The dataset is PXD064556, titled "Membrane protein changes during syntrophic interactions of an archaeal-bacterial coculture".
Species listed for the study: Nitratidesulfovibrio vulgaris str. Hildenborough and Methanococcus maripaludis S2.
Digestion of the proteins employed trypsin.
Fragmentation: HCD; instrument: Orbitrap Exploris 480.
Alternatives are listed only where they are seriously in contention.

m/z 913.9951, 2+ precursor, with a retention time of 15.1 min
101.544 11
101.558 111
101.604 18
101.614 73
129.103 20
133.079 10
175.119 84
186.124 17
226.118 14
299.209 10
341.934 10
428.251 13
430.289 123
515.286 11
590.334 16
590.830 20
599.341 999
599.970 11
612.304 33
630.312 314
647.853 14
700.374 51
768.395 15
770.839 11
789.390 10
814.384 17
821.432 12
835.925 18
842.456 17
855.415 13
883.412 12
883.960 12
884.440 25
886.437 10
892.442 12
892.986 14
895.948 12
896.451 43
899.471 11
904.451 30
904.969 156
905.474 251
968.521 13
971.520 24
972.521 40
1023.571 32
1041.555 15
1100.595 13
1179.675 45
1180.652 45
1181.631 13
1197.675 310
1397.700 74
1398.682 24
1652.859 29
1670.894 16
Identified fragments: 175.119 y1, 186.124 b2, 226.118 internal-PQ, 299.209 b3, 428.251 b4, 430.289 y3, 515.286 b5, 590.334 y10-H2O²⁺, 590.830 y10-NH3²⁺, 599.341 y10²⁺, 612.304 b6-H2O, 630.312 b6, 647.853 y11-H2O²⁺, 700.374 y12²⁺, 821.432 y14²⁺, 842.456 y7-NH3, 855.415 b8, 905.474 parent-NH3²⁺, 1179.675 y10-H2O, 1180.652 y10-NH3, 1197.675 y10, 1397.700 b13, 1652.859 b15
Leading candidate: GKLESDPQISQVDVRR - confident
Monoisotopic mass: 1825.9646 Da
Error: +6.0 ppm
Bonds covered: 8 of 15
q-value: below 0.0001
Protein's organism: Nitratidesulfovibrio vulgaris
Order not shown by the fragments: G1-K2, P7-Q8, I9-D13, V14-R15